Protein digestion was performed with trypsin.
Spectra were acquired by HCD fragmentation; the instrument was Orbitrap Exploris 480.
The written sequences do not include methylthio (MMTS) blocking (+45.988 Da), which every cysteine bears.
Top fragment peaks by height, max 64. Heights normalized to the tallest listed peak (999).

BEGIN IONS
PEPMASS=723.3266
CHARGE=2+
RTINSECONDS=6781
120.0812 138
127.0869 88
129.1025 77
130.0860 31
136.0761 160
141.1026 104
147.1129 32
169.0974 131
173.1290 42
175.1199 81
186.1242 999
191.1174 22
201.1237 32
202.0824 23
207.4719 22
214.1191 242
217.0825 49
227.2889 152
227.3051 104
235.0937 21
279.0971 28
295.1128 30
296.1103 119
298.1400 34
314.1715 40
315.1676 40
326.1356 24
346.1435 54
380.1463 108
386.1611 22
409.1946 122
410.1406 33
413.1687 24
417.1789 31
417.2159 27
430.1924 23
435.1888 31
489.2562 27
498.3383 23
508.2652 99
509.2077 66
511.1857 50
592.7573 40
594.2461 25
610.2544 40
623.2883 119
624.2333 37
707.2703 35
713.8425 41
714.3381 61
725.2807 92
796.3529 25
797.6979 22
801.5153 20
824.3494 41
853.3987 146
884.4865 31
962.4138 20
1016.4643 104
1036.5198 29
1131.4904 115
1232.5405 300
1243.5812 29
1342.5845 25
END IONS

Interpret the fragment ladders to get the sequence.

For precursor m/z 723.3266 and charge 2+: neutral mass 1444.639 Da.

y fragments, read from the C-terminus, starting with one water and one proton (19.018):
y1 147.1129: +128.0951 = K
y2 296.1103: +148.9974 = C(+45.99)
y3 409.1946: +113.0843 = L/I
y4 508.2652: +99.0706 = V
y5 623.2883: +115.0231 = D
y7 853.3987: +230.1104 = a mass that would fit M + V
y8 1016.4643: +163.0656 = Y
y9 1131.4904: +115.0261 = D
y10 1232.5405: +101.0501 = T
How far from the last y ion to MH+? 213.11 = a mass that would fit G + R, or N + V

Series: b; read from: N-terminus; start: a proton (1.007):
b2 214.1191: +213.1118 = a mass that would fit G + R, or N + V
b3 315.1676: +101.0485 = T
b4 430.1924: +115.0248 = D

Sequence with mass gaps: [213.1118 Da]TDY[230.1104 Da]DVLCK. Any L could be I.

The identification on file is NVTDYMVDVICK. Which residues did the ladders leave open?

213.1118 = NV (calculated 213.111)
230.1104 = MV (calculated 230.109)
Its calculated mass is 1444.640 Da, and the precursor gives 1444.639.

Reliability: very high, 99%
Labelled peaks: 129.1025: y1-H2O, 130.0860: y1-NH3, 136.0761: imm. Y, 147.1129: y1, 173.1290: internal-VT-CO, 186.1242: a2, 201.1237: internal-VT, 214.1191: b2, 217.0825: internal-TD, 279.0971: internal-DY, 295.1128: internal-YM, 296.1103: y2, 298.1400: b3-NH3, 314.1715: internal-VDV, 315.1676: b3, 346.1435: internal-MVD, 380.1463: internal-TDY, 409.1946: y3, 410.1406: internal-DYM, 413.1687: b4-NH3, 430.1924: b4, 508.2652: y4, 509.2077: internal-DYMV, 511.1857: internal-TDYM, 623.2883: y5, 707.2703: b6-NH3, 853.3987: y7, 1016.4643: y8, 1131.4904: y9, 1232.5405: y10